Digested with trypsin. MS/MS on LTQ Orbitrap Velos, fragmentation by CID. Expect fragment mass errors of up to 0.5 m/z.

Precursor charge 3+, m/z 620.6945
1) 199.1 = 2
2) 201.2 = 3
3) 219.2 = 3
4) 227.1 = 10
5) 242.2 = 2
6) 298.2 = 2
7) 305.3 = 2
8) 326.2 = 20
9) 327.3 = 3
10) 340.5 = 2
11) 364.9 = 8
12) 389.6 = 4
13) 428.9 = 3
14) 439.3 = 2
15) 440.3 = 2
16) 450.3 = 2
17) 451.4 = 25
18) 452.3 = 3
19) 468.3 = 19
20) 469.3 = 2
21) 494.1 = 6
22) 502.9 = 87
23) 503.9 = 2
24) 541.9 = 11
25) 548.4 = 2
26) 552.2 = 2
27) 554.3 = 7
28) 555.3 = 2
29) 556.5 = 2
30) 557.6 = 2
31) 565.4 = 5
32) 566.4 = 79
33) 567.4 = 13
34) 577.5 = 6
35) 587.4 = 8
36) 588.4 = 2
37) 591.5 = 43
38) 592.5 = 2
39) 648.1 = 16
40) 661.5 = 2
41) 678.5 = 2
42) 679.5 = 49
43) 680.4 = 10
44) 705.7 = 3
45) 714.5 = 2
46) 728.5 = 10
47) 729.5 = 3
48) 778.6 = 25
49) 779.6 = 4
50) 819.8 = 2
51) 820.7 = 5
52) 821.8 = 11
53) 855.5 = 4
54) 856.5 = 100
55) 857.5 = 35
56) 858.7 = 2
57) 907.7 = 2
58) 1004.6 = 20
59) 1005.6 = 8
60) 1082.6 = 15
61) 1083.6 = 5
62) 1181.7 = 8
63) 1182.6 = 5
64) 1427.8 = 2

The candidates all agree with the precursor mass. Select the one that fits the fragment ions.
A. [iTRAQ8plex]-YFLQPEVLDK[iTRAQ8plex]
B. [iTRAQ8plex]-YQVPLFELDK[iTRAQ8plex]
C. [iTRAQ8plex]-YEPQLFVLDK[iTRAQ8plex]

The peptide is [iTRAQ8plex]-YFLQPEVLDK[iTRAQ8plex] (A).

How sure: 0.99
Peak identities: 451.4 y1; 566.4 y2; 679.5 y3; 340.5 y3++; 778.6 y4; 1004.6 y6; 502.9 y6++; 468.3 b1; 728.5 b3; 856.5 b4; 1082.6 b6; 541.9 b6++; 1181.7 b7; 591.5 b7++; 648.1 b8++; 705.7 b9++; 548.4 y2-H2O; 661.5 y3-H2O; 587.4 a2; 452.3 y1 13C; 469.3 b1 13C; 567.4 y2 13C; 680.4 y3 13C; 729.5 b3 13C; 779.6 y4 13C; 857.5 b4 13C; 1005.6 y6 13C; 1083.6 b6 13C; 1182.6 b7 13C